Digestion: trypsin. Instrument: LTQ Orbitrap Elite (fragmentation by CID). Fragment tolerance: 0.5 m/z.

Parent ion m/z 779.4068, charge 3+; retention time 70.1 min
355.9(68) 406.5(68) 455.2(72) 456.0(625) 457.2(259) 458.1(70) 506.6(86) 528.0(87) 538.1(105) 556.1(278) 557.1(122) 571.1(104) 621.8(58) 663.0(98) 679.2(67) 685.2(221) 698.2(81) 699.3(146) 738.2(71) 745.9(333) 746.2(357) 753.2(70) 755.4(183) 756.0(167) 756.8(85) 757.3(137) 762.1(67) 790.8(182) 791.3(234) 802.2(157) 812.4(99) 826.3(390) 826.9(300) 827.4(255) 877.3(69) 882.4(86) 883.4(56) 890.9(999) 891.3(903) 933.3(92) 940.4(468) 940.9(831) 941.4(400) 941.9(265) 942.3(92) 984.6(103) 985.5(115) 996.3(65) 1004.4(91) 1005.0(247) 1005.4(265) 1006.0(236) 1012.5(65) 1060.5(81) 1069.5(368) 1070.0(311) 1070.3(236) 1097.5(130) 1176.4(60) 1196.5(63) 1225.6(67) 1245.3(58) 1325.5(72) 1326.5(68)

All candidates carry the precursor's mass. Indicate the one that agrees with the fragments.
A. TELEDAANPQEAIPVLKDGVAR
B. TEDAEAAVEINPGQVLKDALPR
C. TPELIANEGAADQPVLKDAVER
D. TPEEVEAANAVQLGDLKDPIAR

Final answer: D, TPEEVEAANAVQLGDLKDPIAR. Matched b and y ions by option: 4 for A, 8 for B, 3 for C and 26 for D.

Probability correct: 0.99
What each peak is:
  456.0 y4
  571.1 y5
  699.3 y6
  812.4 y7
  984.6 y9
  1097.5 y10
  1225.6 y11
  663.0 y12++
  698.2 y13++
  755.4 y14++
  791.3 y15++
  826.3 y16++
  890.9 y17++
  940.4 y18++
  1005.4 y19++
  1069.5 y20++
  745.9 y21+++
  685.2 b6
  1012.5 b10
  1060.5 y20-H2O++
  538.1 b5-H2O
  738.2 b7-H2O
  556.1 b5 or b11++